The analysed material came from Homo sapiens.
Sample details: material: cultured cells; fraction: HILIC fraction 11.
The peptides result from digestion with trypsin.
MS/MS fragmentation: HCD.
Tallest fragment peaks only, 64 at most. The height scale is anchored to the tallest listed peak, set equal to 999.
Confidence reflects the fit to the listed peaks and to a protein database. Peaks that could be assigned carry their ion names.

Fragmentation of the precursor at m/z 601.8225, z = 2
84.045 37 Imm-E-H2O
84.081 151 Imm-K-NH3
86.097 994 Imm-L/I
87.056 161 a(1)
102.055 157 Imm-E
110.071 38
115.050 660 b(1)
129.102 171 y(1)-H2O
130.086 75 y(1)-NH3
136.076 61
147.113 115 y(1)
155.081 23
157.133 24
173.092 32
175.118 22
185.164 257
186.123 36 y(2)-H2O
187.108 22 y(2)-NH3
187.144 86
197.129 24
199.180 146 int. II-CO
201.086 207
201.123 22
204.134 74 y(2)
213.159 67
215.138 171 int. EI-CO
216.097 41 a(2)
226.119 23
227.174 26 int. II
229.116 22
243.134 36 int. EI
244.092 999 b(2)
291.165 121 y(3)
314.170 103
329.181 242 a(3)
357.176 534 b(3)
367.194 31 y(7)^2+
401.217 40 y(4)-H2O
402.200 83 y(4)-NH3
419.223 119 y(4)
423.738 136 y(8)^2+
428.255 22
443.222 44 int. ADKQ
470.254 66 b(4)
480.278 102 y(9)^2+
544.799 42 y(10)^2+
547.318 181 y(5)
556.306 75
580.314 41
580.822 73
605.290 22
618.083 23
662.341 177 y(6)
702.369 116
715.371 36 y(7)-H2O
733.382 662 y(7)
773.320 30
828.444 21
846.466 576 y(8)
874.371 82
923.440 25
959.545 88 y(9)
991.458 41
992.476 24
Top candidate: [Carbamyl]-AEIIADKQSGK
Probability correct: 0.99
Alternatives: nothing close
PTMs: carbamylation on the N-terminus; Monoisotopic mass: 1201.6303 Da; Precursor error: +0.2 ppm; Share of listed intensity explained: 82%; Source protein: Heterogeneous nuclear ribonucleoprotein A0 (HNRNPA0, Q13151); Location: 127-137; Species: Homo sapiens